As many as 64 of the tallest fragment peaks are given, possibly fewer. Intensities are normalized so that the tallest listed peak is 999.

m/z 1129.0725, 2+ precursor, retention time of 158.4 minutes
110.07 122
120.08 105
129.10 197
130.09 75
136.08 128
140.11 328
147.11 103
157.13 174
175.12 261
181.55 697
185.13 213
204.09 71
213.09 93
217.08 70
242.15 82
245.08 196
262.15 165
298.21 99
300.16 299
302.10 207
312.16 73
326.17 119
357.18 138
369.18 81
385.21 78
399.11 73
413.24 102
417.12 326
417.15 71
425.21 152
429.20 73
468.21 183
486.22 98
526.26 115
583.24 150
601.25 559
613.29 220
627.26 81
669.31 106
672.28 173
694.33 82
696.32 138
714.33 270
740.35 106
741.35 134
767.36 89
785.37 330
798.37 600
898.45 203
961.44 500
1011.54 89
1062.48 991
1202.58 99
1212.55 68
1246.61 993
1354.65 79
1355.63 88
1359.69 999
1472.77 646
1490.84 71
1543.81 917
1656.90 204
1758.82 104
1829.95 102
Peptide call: ALDEGDIALLK[+56.0262]TYGQSTYSR
Posterior probability: 90%
Modifications: propionylation on K11 | Molecular formula: C99H157N25O35 | Share of listed intensity explained: 76% | Measured neutral mass: 2256.130 Da
Assignments:
110.07 122 unassigned
120.08 105 unassigned
129.10 197 unassigned
130.09 75 unassigned
136.08 128 imm Y
140.11 328 unassigned
147.11 103 unassigned
157.13 174 a2
175.12 261 y1
181.55 697 unassigned
185.13 213 b2
204.09 71 unassigned
213.09 93 unassigned
217.08 70 internal-DE-CO
242.15 82 unassigned
245.08 196 internal-DE
262.15 165 y2
298.21 99 internal-LK[+56.0262]
300.16 299 b3
302.10 207 internal-DEG
312.16 73 unassigned
326.17 119 unassigned
357.18 138 internal-GDIA
369.18 81 unassigned
385.21 78 unassigned
399.11 73 unassigned
413.24 102 internal-DIAL
417.12 326 internal-DEGD
417.15 71 unassigned
425.21 152 y3
429.20 73 b4
468.21 183 b5-H2O
486.22 98 b5
526.26 115 y4
583.24 150 b6-H2O
601.25 559 b6
613.29 220 y5
627.26 81 unassigned
669.31 106 unassigned
672.28 173 unassigned
694.33 82 unassigned
696.32 138 b7-H2O
714.33 270 b7
740.35 106 unassigned
741.35 134 y6
767.36 89 b8-H2O
785.37 330 b8
798.37 600 y7
898.45 203 b9
961.44 500 y8
1011.54 89 b10
1062.48 991 y9
1202.58 99 unassigned
1212.55 68 unassigned
1246.61 993 y10
1354.65 79 unassigned
1355.63 88 unassigned
1359.69 999 y11
1472.77 646 y12
1490.84 71 unassigned
1543.81 917 y13
1656.90 204 y14
1758.82 104 unassigned
1829.95 102 unassigned

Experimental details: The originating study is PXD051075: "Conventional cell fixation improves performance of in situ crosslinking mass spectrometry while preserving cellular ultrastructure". Organisms in this study: Escherichia coli and Homo sapiens. Cleavage enzyme: trypsin. These are HCD spectra acquired on Orbitrap Eclipse.